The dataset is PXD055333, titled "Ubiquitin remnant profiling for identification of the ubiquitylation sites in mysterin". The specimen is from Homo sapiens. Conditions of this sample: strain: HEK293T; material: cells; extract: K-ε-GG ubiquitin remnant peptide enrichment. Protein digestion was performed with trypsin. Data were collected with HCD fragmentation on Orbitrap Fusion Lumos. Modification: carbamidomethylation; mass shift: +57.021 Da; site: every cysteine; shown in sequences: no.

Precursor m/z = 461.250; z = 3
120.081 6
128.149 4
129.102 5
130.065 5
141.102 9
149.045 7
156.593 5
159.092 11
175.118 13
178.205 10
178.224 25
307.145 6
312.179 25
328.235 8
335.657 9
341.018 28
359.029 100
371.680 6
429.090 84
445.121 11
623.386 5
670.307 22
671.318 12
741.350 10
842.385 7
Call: K(gg)ILATAGWDHR (high, 99%)
Monoisotopic mass: 1380.7262 Da
Bonds covered: 6 of 10
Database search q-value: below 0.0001
Protein: Guanine nucleotide-binding protein subunit beta-like protein 1 (GNB1L, Q9BYB4)
Position in protein: 266-276
Explained peaks:
| m/z | ion |
|---|---|
| 156.593 | y2²⁺ |
| 159.092 | Imm-W |
| 175.118 | y1 |
| 307.145 | y4²⁺ |
| 312.179 | y2 |
| 328.235 | a2 |
| 335.657 | y5²⁺ |
| 623.386 | b5-H2O |
| 670.307 | y5 |
| 741.350 | y6 |
| 842.385 | y7 |